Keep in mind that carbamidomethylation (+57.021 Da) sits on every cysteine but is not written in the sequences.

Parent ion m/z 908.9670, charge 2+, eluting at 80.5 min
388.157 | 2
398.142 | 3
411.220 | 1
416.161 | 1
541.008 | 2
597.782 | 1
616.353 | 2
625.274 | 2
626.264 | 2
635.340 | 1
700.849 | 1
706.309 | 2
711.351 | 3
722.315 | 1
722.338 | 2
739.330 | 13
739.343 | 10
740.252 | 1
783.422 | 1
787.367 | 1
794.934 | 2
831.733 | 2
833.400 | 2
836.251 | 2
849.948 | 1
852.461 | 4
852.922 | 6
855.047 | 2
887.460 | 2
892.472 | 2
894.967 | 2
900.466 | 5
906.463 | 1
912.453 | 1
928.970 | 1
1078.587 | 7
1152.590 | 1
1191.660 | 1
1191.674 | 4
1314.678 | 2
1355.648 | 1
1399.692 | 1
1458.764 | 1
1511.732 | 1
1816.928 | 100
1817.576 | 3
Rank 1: DNWN(-17.03)ILPSLSYIGVSR (35%)
Measured neutral mass: 1815.919 Da
Peaks accounted for: y10 (1078.59), y11 (1191.67), b3 (416.16), b5 (626.26), b6 (739.34), b12 (1399.69), b3-H2O (398.14), b6-NH3 (722.32), a3 (388.16), a6 (711.35), parent-NH3^2 (900.47), parent (1816.93)

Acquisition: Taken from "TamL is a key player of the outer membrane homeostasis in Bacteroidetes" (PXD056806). Sample from Flavobacterium johnsoniae. Recorded for this sample: medium: CYE medium. Peptides were generated by digestion with trypsin. Note that the instrument was timsTOF Pro.